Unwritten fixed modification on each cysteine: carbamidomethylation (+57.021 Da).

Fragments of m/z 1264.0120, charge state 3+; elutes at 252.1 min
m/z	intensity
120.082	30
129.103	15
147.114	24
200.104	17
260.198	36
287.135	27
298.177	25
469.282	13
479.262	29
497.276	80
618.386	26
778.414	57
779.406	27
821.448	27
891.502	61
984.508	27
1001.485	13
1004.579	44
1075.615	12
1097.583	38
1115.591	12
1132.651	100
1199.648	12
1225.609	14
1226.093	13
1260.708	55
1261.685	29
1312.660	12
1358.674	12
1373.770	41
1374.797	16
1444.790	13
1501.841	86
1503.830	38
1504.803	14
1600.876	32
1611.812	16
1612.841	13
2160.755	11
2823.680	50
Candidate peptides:
* AQSPIPNLYLTGQDIFTCGLVGALQGALLCSSAILK 0.99
PTMs: only the fixed ones; Formula: C169H277N43O51S2; Monoisotopic mass: 3788.9845 Da; Precursor error: +7.8 ppm; Intensity explained: 73%; Bonds covered: 18 of 35; Protein's organism: Homo sapiens; Neutral mass: 3789.014 Da
Assignments:
y1	147.114
y2	260.198
y6	618.386
y7	778.414
y8	891.502
y9	1004.579
y10	1075.615
y11	1132.651
y12	1260.708
y13	1373.770
y15	1501.841
b2	200.104
b3	287.135
b5	497.276
b8	821.448
b9	984.508
b10	1097.583
b15	1611.812
y1-H2O	129.103
y11-NH3	1115.591
b5-H2O	479.262
internal-SPI	298.177
immonium F	120.082

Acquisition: Taxon: Homo sapiens. Experimental condition: material: cell line; clinical group: cervical cancer; strain: ME180. The sample was digested using trypsin. The data were collected using HCD fragmentation.